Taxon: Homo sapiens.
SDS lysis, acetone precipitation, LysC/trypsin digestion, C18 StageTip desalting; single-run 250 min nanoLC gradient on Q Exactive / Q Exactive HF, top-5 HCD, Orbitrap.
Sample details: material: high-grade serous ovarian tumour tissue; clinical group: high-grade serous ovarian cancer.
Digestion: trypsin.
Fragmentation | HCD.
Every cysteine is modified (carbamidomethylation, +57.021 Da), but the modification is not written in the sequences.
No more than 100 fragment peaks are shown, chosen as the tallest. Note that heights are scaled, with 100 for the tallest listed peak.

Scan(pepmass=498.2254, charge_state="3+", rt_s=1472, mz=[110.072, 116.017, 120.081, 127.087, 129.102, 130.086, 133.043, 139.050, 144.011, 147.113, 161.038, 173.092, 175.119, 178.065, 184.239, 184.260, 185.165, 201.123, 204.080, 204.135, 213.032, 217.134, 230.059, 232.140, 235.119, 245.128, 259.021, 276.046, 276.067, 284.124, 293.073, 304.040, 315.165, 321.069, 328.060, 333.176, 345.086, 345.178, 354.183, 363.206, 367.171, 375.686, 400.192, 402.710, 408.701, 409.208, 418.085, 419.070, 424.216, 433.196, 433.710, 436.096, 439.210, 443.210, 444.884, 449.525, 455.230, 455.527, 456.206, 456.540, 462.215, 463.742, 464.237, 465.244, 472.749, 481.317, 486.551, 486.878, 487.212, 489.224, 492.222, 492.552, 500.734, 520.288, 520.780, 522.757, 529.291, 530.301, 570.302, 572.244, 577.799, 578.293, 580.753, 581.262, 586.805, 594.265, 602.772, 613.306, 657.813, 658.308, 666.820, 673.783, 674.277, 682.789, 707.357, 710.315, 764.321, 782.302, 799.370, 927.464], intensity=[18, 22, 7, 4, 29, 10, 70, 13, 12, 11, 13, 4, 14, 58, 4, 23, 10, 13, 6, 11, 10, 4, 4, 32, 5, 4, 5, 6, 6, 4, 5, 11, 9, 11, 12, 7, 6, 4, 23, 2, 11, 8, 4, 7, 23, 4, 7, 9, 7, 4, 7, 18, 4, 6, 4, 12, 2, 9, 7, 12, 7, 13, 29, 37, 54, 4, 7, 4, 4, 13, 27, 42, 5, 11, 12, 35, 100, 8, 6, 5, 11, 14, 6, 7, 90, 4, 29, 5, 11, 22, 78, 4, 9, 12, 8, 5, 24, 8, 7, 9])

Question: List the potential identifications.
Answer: CCDIPSRRDEGK
Posterior probability: 99%

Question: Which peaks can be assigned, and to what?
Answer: y1 at 147.113, y2 at 204.135, y3 at 333.176, y8++ at 472.749, y9++ at 529.291, y10++ at 586.805, y11++ at 666.820, y11+++ at 444.884, b2 at 321.069, b3 at 436.096, b9++ at 580.753, b11++ at 673.783, y1-H2O at 129.102, y1-NH3 at 130.086, y3-H2O at 315.165, y8-NH3 at 927.464, y8-H2O++ at 463.742, y8-NH3++ at 464.237, y9-H2O++ at 520.288, y9-NH3++ at 520.780, y10-H2O++ at 577.799, y10-NH3++ at 578.293, y11-H2O++ at 657.813, y11-NH3++ at 658.308, b3-H2O at 418.085, a1 at 133.043, a2 at 293.073, prec-H2O+++ at 492.222, prec-NH3+++ at 492.552, int. CD at 276.067